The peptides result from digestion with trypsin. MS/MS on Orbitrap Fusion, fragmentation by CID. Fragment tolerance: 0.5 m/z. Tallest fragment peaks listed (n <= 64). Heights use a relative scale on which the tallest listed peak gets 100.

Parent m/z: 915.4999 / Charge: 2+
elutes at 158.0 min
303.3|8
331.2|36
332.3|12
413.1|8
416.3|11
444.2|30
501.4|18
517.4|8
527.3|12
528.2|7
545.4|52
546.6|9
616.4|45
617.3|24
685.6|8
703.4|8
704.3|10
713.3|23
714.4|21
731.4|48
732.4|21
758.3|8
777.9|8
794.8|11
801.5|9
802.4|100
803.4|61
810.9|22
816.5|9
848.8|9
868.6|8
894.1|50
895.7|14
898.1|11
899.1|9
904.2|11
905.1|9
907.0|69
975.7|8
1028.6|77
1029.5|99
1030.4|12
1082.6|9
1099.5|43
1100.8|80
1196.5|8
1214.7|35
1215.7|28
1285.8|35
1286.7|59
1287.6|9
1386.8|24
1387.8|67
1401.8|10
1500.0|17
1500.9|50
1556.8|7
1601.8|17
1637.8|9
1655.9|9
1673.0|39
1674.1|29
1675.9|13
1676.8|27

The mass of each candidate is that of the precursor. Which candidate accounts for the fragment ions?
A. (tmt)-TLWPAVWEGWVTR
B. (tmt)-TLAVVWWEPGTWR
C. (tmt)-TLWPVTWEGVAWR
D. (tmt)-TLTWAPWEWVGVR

Chosen: D ((tmt)-TLTWAPWEWVGVR). The matched b and y ions number 5 for A, 9 for B, 5 for C and 15 for D.

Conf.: 99%
What each peak is: 616.4 [y5] | 1028.6 [y8] | 1099.5 [y9] | 1285.8 [y10] | 1386.8 [y11] | 444.2 [b2] | 545.4 [b3] | 731.4 [b4] | 802.4 [b5] | 1214.7 [b8] | 1556.8 [b11] | 1655.9 [b12] | 1082.6 [y9-NH3] | 527.3 [b3-H2O] | 303.3 [a1] | 416.3 [a2] | 517.4 [a3] | 703.4 [a4] | 331.2 [y3 or b1] | 1500.0 [y12 or b10] | 546.6 [b3 13C] | 617.3 [y5 13C] | 732.4 [b4 13C] | 803.4 [b5 13C] | 1215.7 [b8 13C]